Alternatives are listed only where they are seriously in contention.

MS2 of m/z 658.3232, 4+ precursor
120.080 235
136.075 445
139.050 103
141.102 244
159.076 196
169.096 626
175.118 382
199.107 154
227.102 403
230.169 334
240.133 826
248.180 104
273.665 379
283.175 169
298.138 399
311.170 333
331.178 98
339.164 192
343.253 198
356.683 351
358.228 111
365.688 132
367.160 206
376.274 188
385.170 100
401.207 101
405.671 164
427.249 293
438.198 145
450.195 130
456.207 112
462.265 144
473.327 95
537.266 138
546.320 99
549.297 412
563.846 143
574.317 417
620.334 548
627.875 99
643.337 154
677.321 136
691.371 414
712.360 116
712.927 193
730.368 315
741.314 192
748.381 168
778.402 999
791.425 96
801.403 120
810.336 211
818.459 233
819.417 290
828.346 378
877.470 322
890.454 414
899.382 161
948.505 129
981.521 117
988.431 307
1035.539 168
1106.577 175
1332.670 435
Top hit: [+229.1629]-GAS[+79.9663]FSSAAPAAAPEASAVSAASSSLR
Certainty: 0.99
Modified residues: a TMT 6/10/11-plex tag on the N-terminus and phosphorylation on S3
Chemical formula: C105[13C]4H178N30[15N]O42P
Error: +1.9 ppm
Intensity explained: 68%
Cleavages seen: 13 of 25
Taxon: Chlamydomonas reinhardtii
Order taken from the database: G1-A2, S3-A8, P9-A12, P13-E14, S23-L25
Fragment annotation:
120.080 235 imm. F
136.075 445 ?
139.050 103 ?
141.102 244 internal AP-CO
159.076 196 internal SA
169.096 626 internal AP
175.118 382 y1
199.107 154 internal PE-CO
227.102 403 internal PE
230.169 334 tag ion
240.133 826 internal AAP
248.180 104 ?
273.665 379 ?
283.175 169 ?
298.138 399 internal APE
311.170 333 internal AAPA
331.178 98 ?
339.164 192 ?
343.253 198 ?
356.683 351 ?
358.228 111 b2
365.688 132 ?
367.160 206 ?
376.274 188 ?
385.170 100 internal PEAS
401.207 101 ?
405.671 164 ?
427.249 293 b3-H3PO4
438.198 145 ?
450.195 130 ?
456.207 112 internal PEASA
462.265 144 y4
473.327 95 ?
537.266 138 internal PAAAPE
546.320 99 ?
549.297 412 y5
563.846 143 ?
574.317 417 b4-H3PO4
620.334 548 y6
627.875 99 ?
643.337 154 ?
677.321 136 ?
691.371 414 y7
712.360 116 ?
712.927 193 ?
730.368 315 ?
741.314 192 b5-H2O
748.381 168 b6-H3PO4
778.402 999 y8
791.425 96 ?
801.403 120 ?
810.336 211 ?
818.459 233 ?
819.417 290 b7-H3PO4
828.346 378 b6-H2O
877.470 322 y9
890.454 414 b8-H3PO4
899.382 161 b7-H2O
948.505 129 y10
981.521 117 ?
988.431 307 b8
1035.539 168 y11
1106.577 175 y12
1332.670 435 y14

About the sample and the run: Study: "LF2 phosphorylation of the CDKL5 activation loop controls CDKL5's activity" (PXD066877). Species sampled: Chlamydomonas reinhardtii. Flagella proteins separated by SDS-PAGE, in-gel trypsin digestion, TMT 6-plex labelling, high-pH reversed-phase fractionation (8 fractions) or Fe-NTA phosphopeptide enrichment; nanoLC C18 on Q Exactive Plus or Orbitrap Fusion. Sample conditions: method: TMT 6-plex, Q Exactive Plus. The digestion used trypsin. The experiment used HCD for fragmentation.